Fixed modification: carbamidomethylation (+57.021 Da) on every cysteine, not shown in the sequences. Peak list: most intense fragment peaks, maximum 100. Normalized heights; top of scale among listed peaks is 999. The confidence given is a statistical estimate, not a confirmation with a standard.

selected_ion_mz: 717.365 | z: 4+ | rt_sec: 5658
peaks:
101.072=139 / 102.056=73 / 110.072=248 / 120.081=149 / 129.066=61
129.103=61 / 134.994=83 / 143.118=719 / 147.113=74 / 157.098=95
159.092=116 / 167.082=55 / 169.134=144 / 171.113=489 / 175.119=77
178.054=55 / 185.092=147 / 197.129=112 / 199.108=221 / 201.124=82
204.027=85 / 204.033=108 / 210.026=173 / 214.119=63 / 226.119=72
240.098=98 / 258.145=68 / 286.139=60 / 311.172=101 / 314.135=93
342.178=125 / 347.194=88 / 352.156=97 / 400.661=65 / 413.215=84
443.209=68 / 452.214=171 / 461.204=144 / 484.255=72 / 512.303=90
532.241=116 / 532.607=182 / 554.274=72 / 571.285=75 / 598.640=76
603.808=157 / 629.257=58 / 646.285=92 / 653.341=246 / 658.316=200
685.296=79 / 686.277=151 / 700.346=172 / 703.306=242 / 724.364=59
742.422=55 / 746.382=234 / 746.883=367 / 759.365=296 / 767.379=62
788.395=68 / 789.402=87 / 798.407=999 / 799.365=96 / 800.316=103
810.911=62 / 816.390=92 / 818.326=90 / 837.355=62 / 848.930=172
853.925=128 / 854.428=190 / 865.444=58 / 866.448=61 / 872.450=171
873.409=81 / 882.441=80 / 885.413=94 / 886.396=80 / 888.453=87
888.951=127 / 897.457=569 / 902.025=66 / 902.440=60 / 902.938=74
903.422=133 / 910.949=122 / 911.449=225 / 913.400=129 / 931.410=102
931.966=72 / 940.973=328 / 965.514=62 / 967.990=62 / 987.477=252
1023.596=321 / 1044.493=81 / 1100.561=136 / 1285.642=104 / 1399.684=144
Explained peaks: {"internal GA-CO": 101.072, "imm(E)": 102.056, "imm(H)": 110.072, "imm(F)": 120.081, "internal GA": 129.066, "y1-H2O": 129.103, "a2": 143.118, "y1": 147.113, "internal PS-CO": 157.098, "internal PS-H2O": 167.082, "internal VP-CO": 169.134, "b2": 171.113, "internal PS": 185.092, "internal VP": 197.129, "internal PT": 199.108, "internal LS": 201.124, "internal VN": 214.119, "y2-H2O": 258.145, "internal SPT": 286.139, "internal PVN": 311.172, "internal PSE": 314.135, "y3": 347.194, "internal PSEF": 461.204, "y4": 484.255, "internal PSEFA": 532.241, "y16+++": 532.607, "y5": 571.285, "y18+++": 598.640, "internal PSEFAN": 646.285, "y6": 658.316, "y14++": 700.346, "y7": 759.365, "a8": 788.395, "y16-H2O++": 789.402, "y16++": 798.407, "b8-NH3": 799.365, "b8": 816.390, "y17++": 848.930, "y8": 872.450, "b9": 873.409, "y18-H2O++": 888.453, "y18-NH3++": 888.951, "y18++": 897.457, "y19-H2O++": 931.966, "y19++": 940.973, "y9": 987.477, "y10": 1100.561, "y13": 1285.642, "y14": 1399.684}
Plausible peptides:
* AVPSEFANGLSPTPVNGGALDLTSSHAEK: high
Mods: none
Elemental formula: C124H196N34O44
Calculated monoisotopic mass: 2865.4145 Da
Explained intensity: 59%
Bond coverage: 18 of 28
Species: Homo sapiens
Order not fixed by the main ion series: A1-V2, P3-N8, P14-V15, G17-A19, A27-E28

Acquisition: Sample organism: Homo sapiens. Sample conditions: strain: U2OS; material: cells; method: Q Exactive HF. Protease: trypsin. Precursor fragmentation: HCD.